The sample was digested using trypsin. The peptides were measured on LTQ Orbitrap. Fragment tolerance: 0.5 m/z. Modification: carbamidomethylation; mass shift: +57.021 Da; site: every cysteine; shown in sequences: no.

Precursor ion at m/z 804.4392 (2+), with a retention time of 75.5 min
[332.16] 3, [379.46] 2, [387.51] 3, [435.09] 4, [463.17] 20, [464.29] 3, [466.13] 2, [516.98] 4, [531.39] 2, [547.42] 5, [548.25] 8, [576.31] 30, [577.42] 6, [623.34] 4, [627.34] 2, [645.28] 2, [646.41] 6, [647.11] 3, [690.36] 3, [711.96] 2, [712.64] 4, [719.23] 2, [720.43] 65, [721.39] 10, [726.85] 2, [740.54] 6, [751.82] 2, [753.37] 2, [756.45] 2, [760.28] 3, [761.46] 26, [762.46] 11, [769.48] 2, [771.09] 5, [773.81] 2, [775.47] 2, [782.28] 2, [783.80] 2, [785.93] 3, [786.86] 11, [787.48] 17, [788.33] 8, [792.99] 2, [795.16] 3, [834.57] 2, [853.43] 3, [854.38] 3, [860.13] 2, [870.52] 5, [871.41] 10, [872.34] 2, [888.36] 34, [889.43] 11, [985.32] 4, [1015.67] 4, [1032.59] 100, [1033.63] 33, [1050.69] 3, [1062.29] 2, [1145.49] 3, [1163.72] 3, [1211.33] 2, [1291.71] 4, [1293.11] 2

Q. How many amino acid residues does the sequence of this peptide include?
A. Residue count: 14.

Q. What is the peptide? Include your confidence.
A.
- AIFMIPTNPPPTFR[Label:13C(6)] 99%

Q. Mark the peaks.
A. b(3) (332.16), b(4) (463.17), b(4) isotope (464.29), a(5) (548.25), b(5) (576.31), b(5) isotope (577.42), y(5) (623.34), a(6) (645.28), y(6) (720.43), y(6) isotope (721.39), y(7) (834.57), b(8)-H2O (870.52), b(8)-NH3 (871.41), b(8)-NH3 isotope (872.34), b(8) (888.36), b(8) isotope (889.43), y(9) (1032.59), y(9) isotope (1033.63)

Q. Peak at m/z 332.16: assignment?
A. That's b(3) at m/z 332.16, in other words the first 3 residues (AIF), charge 1+.

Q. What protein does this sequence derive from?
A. Serine/threonine-protein kinase 3 (Stk3, Q9JI10), residues 229 to 242; it is shared, with other genes numbering 1.